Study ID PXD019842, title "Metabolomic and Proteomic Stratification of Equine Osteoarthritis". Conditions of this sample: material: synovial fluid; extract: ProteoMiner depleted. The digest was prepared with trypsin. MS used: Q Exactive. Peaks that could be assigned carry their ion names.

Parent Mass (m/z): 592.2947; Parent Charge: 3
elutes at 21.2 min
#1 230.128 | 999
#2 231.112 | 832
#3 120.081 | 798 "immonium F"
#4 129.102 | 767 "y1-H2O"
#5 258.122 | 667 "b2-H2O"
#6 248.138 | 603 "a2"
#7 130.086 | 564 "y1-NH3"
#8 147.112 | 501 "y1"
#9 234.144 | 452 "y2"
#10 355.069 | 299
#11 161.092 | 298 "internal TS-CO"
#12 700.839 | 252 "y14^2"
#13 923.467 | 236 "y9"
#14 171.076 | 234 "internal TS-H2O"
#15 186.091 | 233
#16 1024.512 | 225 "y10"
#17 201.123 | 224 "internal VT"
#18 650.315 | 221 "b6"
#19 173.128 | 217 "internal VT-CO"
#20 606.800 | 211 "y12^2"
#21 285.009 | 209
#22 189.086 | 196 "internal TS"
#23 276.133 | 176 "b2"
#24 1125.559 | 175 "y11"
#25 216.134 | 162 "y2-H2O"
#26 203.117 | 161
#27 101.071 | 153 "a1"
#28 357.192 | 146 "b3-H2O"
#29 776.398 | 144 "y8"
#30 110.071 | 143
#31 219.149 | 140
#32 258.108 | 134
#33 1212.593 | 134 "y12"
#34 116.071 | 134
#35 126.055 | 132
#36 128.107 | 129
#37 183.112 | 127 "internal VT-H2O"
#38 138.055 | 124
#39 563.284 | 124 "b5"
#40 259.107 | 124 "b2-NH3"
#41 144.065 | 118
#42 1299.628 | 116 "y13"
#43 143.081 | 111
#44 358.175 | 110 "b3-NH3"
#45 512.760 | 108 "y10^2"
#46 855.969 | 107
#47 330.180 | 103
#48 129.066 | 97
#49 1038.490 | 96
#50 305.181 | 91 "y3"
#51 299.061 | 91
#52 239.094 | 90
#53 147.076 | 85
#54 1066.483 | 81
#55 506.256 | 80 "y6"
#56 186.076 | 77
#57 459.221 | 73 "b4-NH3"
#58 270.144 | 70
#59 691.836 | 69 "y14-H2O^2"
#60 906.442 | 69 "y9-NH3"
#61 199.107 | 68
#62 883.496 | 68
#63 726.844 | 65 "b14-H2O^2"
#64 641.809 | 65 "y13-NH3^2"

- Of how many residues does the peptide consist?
  Residue count: 17.

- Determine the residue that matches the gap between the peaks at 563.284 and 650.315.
  gap=87.031; residue=serine (S); residue mass=87.032

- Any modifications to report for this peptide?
  None to report.

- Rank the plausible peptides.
  QFVTSSTTFNRGGSASK
Probability: 0.99
Other possibilities: none found

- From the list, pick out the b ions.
  b2, b5 and b6.